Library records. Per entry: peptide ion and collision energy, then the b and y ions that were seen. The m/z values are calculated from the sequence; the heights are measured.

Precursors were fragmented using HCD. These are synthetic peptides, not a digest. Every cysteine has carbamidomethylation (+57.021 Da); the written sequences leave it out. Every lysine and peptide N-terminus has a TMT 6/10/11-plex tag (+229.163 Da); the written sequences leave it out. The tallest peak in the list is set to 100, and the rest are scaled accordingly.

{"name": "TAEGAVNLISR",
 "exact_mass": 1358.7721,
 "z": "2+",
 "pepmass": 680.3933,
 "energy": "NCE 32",
 "mz_values": [175.119, 262.151, 331.218, 375.235, 402.255, 488.319, 531.298, 588.319, 602.362, 659.356, 701.430, 758.425, 772.468, 829.489, 872.468, 958.532, 985.552, 1029.569, 1098.636, 1185.668],
 "intensity_values": [62, 16, 49, 9, 29, 8, 47, 17, 10, 75, 11, 48, 9, 67, 100, 36, 59, 69, 24, 25],
 "assignment": ["y_1", "y_2", "b_1", "y_3", "b_2", "y_4", "b_3", "b_4", "y_5", "b_5", "y_6", "b_6", "y_7", "y_8", "b_7", "y_9", "b_8", "y_10", "b_9", "b_10"]}

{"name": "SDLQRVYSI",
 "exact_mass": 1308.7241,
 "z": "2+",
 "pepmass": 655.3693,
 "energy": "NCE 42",
 "mz_values": [132.102, 219.134, 317.202, 382.197, 415.240, 432.229, 464.774, 545.313, 546.306, 589.822, 637.367, 673.372, 765.425, 878.509, 993.536],
 "intensity_values": [10, 24, 13, 2, 47, 100, 8, 62, 20, 8, 6, 28, 23, 37, 5],
 "assignment": ["y_1", "y_2", "b_1", "y_3", "b_5 2+", "b_2", "b_6 2+", "b_3", "b_7 2+", "b_8 2+", "y_5", "b_4", "y_6", "y_7", "y_8"]}

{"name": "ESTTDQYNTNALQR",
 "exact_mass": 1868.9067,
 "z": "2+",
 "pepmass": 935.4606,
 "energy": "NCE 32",
 "mz_values": [175.119, 303.178, 359.213, 416.262, 446.245, 487.299, 547.292, 601.342, 648.340, 702.389, 763.367, 816.432, 891.426, 979.496, 1054.489, 1107.554, 1168.532, 1222.581, 1269.580, 1323.629, 1383.623, 1424.676, 1454.660, 1511.708, 1567.744, 1695.802],
 "intensity_values": [31, 7, 44, 6, 16, 8, 15, 7, 12, 10, 100, 15, 26, 15, 19, 82, 14, 14, 7, 14, 9, 12, 11, 32, 7, 10],
 "assignment": ["y_1", "y_2", "b_1", "y_3", "b_2", "y_4", "b_3", "y_5", "b_4", "y_6", "b_5", "y_7", "b_6", "y_8", "b_7", "y_9", "b_8", "y_10", "b_9", "y_11", "b_10", "y_12", "b_11", "y_13", "b_12", "b_13"]}

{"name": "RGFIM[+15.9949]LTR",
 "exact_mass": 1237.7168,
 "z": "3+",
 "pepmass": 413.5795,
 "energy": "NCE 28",
 "mz_values": [175.119, 193.639, 195.129, 222.150, 268.647, 276.167, 295.684, 325.189, 352.226, 389.251, 425.744, 443.293, 482.286, 532.810, 536.286, 590.361, 649.370, 703.445, 850.481, 853.460],
 "intensity_values": [100, 24, 2, 18, 4, 36, 20, 4, 33, 78, 44, 2, 16, 15, 42, 9, 5, 7, 4, 2],
 "assignment": ["y_1", "b_1 2+", "y_3 2+", "b_2 2+", "y_4 2+", "y_2", "b_3 2+", "y_5 2+", "b_4 2+", "y_3", "b_5 2+", "b_2", "b_6 2+", "b_7 2+", "y_4", "b_3", "y_5", "b_4", "b_5", "y_7"]}

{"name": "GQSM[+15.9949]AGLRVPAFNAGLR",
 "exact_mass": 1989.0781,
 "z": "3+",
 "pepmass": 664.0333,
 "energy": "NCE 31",
 "mz_values": [175.119, 287.192, 415.250, 416.262, 423.235, 523.784, 530.305, 573.319, 635.873, 657.364, 671.391, 677.373, 720.355, 730.898, 748.410, 777.376, 787.919, 788.425, 823.438, 845.463, 851.948, 852.454, 890.460, 908.490, 944.531],
 "intensity_values": [45, 5, 5, 5, 20, 35, 5, 15, 5, 15, 15, 10, 10, 15, 10, 15, 20, 20, 15, 100, 45, 40, 5, 35, 30],
 "assignment": ["y_1", "b_1", "b_2", "y_4", "y_8 2+", "b_8 2+", "y_5", "b_9 2+", "y_12 2+", "b_11 2+", "y_13 2+", "y_6", "b_5", "b_12 2+", "y_7", "b_6", "b_13 2+", "y_15 2+", "b_14 2+", "y_8", "b_15 2+", "y_16 2+", "b_7", "b_16 2+", "y_9"]}

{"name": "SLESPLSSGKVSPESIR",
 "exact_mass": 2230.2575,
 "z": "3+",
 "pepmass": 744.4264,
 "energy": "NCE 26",
 "mz_values": [175.119, 317.202, 375.235, 430.286, 559.329, 572.848, 601.330, 644.875, 646.361, 688.362, 722.924, 772.458, 787.431, 793.459, 815.974, 836.975, 856.498, 901.497, 929.022, 943.530, 958.039, 972.538, 1029.080, 1030.562, 1201.710],
 "intensity_values": [65, 26, 57, 19, 50, 8, 30, 15, 37, 38, 54, 68, 15, 48, 80, 71, 15, 40, 100, 7, 36, 40, 70, 18, 8],
 "assignment": ["y_1", "b_1", "y_3", "b_2", "b_3", "y_8 2+", "y_5", "y_10 2+", "b_4", "y_6", "b_10 2+", "b_11 2+", "y_7", "y_13 2+", "b_12 2+", "y_14 2+", "b_6", "y_15 2+", "b_14 2+", "b_7", "y_16 2+", "b_15 2+", "b_16 2+", "b_8", "y_9"]}

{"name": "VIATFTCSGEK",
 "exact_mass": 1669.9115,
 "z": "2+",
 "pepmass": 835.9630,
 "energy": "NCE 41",
 "mz_values": [329.239, 376.276, 442.323, 505.318, 513.360, 562.340, 614.407, 649.372, 761.476, 809.402, 862.524, 910.450, 1057.519, 1158.566, 1229.603, 1342.687],
 "intensity_values": [100, 30, 38, 4, 26, 11, 14, 9, 4, 9, 4, 8, 4, 4, 3, 3],
 "assignment": ["b_1", "y_1", "b_2", "y_2", "b_3", "y_3", "b_4", "y_4", "b_5", "y_5", "b_6", "y_6", "y_7", "y_8", "y_9", "y_10"]}

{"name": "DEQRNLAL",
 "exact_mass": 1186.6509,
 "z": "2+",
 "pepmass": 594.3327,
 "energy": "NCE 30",
 "mz_values": [132.102, 203.139, 345.197, 379.703, 436.725, 474.240, 493.267, 528.785, 602.298, 714.426, 758.399, 843.468],
 "intensity_values": [6, 11, 35, 33, 37, 51, 46, 100, 14, 40, 4, 35],
 "assignment": ["y_1", "y_2", "b_1", "b_4 2+", "b_5 2+", "b_2", "b_6 2+", "b_7 2+", "b_3", "y_6", "b_4", "y_7"]}